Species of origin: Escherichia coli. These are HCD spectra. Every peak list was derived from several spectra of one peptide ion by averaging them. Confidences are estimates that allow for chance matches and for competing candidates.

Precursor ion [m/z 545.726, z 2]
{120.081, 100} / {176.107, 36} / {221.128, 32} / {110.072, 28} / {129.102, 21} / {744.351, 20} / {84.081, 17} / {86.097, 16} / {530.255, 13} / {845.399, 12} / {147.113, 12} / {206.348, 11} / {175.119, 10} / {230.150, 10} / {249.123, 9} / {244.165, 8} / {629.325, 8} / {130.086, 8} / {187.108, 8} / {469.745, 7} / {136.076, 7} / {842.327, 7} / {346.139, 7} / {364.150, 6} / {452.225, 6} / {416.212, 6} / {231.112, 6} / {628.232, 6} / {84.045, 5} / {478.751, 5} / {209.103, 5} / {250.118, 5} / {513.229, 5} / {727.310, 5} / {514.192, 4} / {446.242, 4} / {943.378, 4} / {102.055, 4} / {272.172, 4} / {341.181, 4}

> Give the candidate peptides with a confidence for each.
FTDVNGET(+79.97)K [99%]

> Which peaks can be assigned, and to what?
m/z 120.081: imm F
m/z 221.128: a2
m/z 129.102: y1-H2O
m/z 744.351: y7-H3PO4
m/z 84.081: imm K-NH3
m/z 530.255: y5-H3PO4
m/z 845.399: y8-H3PO4
m/z 147.113: y1
m/z 230.150: y2-H3PO4
m/z 249.123: b2
m/z 629.325: y6-H3PO4
m/z 130.086: y1-NH3
m/z 842.327: y7
m/z 346.139: b3-H2O
m/z 364.150: b3
m/z 416.212: y4-H3PO4
m/z 231.112: b2-H2O
m/z 628.232: y5
m/z 84.045: imm E-H2O
m/z 727.310: y6
m/z 514.192: y4
m/z 943.378: y8
m/z 102.055: imm E

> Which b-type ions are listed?
b2 and b3.